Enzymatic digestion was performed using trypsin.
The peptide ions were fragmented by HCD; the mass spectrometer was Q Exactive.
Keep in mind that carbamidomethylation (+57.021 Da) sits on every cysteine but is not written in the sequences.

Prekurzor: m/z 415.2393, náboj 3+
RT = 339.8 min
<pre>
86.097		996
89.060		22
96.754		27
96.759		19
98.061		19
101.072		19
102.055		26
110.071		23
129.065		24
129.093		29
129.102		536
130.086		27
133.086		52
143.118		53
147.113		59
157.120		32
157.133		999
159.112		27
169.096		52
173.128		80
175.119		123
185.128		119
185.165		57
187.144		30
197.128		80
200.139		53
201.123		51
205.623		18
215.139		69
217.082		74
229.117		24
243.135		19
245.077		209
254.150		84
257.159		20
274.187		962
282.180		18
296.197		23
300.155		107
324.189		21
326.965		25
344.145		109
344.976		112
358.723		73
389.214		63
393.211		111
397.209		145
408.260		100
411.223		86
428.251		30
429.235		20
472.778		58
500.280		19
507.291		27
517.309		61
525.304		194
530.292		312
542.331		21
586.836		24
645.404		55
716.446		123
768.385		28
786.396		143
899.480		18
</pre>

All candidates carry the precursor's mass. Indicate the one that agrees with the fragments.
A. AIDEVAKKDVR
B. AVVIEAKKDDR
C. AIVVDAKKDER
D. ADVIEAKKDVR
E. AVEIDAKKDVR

A: AIDEVAKKDVR. Matches (b and y ions) = 14 for A, 2 for B, 4 for C, 9 for D and 11 for E.

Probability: 99%
Peak annotations: imm L/I (86.097); imm E (102.055); a2+ (157.133); y1+ (175.119); b2+ (185.128); internal-AK (200.139); internal-ID-CO (201.123); internal-DE-CO (217.082); internal-ID (229.117); internal-DE (245.077); y2-NH3+ (257.159); y2+ (274.187); b3+ (300.155); internal-DEV (344.145); y6++ (358.723); y3+ (389.214); y7++ (408.260); b8++ (428.251); y8++ (472.778); y4-NH3+ (500.280); y4+ (517.309); y9++ (530.292); y10++ (586.836); y5+ (645.404); y6+ (716.446)